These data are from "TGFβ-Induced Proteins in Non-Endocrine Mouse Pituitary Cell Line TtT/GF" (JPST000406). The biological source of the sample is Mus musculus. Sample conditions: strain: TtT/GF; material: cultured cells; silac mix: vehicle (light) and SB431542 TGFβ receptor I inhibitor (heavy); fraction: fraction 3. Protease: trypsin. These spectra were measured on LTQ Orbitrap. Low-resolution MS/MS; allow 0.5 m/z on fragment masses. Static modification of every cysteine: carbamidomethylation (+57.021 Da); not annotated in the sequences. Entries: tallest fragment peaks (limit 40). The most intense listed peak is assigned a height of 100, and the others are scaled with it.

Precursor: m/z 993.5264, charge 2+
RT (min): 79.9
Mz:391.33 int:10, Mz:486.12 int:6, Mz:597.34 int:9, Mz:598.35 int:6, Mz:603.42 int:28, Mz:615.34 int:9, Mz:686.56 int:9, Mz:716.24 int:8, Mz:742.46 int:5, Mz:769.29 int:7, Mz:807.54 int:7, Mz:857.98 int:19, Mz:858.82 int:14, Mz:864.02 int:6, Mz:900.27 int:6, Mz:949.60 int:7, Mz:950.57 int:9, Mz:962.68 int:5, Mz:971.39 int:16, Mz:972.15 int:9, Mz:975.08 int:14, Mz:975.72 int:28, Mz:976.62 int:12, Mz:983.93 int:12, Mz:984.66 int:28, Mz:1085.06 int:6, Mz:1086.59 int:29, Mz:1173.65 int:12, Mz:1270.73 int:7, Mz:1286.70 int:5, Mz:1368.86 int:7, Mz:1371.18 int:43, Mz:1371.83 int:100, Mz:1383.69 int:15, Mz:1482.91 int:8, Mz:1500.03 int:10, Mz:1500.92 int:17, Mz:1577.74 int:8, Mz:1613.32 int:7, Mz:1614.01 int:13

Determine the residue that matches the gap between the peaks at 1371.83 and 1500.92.
The gap equals 129.09 and corresponds to glutamate (E), which has a residue mass of 129.04.

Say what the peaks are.
1371.83	y12
1086.59	y9
603.42	y5
984.66	precursor-H2O^2+
1500.92	y13
1383.69	b12
1614.01	y14
1173.65	y10
391.33	y3
597.34	b5-H2O
686.56	y12^2+
615.34	b5
716.24	y6
1482.91	y13-H2O
1577.74	b14-H2O
1270.73	b11
807.54	y14^2+
864.02	y15^2+
900.27	b8
486.12	b4

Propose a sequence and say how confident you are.
QMIIEPTSPCLLPDPLR[Label:13C(6)]
Estimated confidence: firm

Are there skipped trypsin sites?
No missed cleavages.